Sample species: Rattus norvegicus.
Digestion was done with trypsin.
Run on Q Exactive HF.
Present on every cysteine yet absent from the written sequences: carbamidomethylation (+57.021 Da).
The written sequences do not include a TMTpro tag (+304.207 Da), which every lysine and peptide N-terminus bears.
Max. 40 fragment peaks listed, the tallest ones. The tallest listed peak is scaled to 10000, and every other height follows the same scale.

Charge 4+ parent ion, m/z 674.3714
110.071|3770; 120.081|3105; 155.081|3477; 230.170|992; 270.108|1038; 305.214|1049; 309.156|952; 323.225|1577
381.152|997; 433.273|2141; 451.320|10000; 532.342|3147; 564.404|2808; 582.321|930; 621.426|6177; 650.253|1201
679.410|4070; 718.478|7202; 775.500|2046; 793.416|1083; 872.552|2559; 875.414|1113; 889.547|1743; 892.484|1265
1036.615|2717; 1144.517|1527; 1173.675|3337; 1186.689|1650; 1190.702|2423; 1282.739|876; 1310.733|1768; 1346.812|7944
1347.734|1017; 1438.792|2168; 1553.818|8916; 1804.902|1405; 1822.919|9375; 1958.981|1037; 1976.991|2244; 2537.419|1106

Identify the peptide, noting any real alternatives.
QVFPLFHHQDPGDPGPGIK
P(correct): 99%

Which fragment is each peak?
451.32 is y1, 564.40 is y2, 621.43 is y3, 718.48 is y4, 775.50 is y5, 872.55 is y6, 433.27 is b1, 532.34 is b2, 679.41 is b3, 889.55 is b5, 1036.62 is b6, 1173.68 is b7, 1310.73 is b8, 1438.79 is b9, 1553.82 is b10, 1822.92 is b13, 1976.99 is b15, 1804.90 is b13-H2O, 1958.98 is b15-H2O, 1282.74 is a8, 1347.73 is prec++, 155.08 is PG internal, 270.11 is DPG internal, 309.16 is PGPG internal, 381.15 is HQD internal, 110.07 is immonium H, 120.08 is immonium F, 305.21 is intact tag

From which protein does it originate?
Nonsense-mediated mRNA decay factor SMG8 (Smg8, D3ZQ80), residues 75 to 93.

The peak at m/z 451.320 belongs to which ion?
The ion observed at m/z 451.320 is y1. It represents the last residue (K), charge 1+.